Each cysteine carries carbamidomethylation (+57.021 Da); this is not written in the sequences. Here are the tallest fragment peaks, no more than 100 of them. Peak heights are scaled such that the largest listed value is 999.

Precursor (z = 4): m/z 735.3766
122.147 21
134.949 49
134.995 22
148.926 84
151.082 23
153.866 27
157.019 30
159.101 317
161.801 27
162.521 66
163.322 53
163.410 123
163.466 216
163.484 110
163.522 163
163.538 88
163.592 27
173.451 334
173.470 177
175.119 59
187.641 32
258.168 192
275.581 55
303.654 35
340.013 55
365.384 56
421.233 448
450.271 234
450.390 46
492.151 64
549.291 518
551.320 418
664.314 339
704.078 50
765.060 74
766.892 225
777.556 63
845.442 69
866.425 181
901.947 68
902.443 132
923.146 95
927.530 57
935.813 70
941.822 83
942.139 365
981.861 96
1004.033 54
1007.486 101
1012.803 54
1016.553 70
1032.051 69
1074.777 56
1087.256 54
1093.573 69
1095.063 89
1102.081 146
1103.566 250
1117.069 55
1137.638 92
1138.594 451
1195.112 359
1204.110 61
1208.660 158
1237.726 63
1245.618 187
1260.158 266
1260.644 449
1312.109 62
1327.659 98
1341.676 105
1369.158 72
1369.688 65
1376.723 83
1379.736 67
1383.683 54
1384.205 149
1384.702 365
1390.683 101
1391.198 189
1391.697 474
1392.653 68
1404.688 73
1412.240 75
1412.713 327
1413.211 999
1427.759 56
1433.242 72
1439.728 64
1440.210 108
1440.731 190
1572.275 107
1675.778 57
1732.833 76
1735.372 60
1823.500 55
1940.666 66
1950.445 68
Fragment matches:
175.119 → y(1)
159.101 → z(1)
258.168 → z(2)
421.233 → z(3)
549.291 → z(4)
664.314 → z(5)
866.425 → z(15)^2
901.947 → z(16)^2
1007.486 → z(18)^2
1195.112 → z(21)^2
1245.618 → z(22)^2
1383.683 → z(24)^2
941.822 → z(25)^3
450.271 → c(4)
551.320 → c(5)
1137.638 → c(10)
1208.660 → c(11)
1032.051 → c(19)^2
1138.594 → c(21)^2
1260.158 → c(23)^2
1341.676 → c(24)^2
1391.198 → c(25)^2
902.443 → z(16)^2 iso1
1391.697 → c(25)^2 iso1
Hits: {"VGLYTIYVNPANTHQFAVGGRDQYVR": "high, 90%"}
Precursor mass error: -3.8 ppm | Intensity explained: 40% | Bond coverage: 13 of 25 | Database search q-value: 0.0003 | From protein: DDB1- and CUL4-associated factor 8 (Dcaf8, Q8N7N5) | Location: 326-351 | Observed mass: 2937.477 Da

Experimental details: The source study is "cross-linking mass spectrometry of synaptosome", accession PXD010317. The material is from Mus musculus. Experimental condition: run type: fraction series; strain: C57BL/6; material: cerebellum; extract: synaptosome fraction; treatment: DSSO cross-linking; fraction: SCX fraction 18. Proteolysis was carried out with trypsin. Run on LTQ Orbitrap Elite, fragmented with ETD.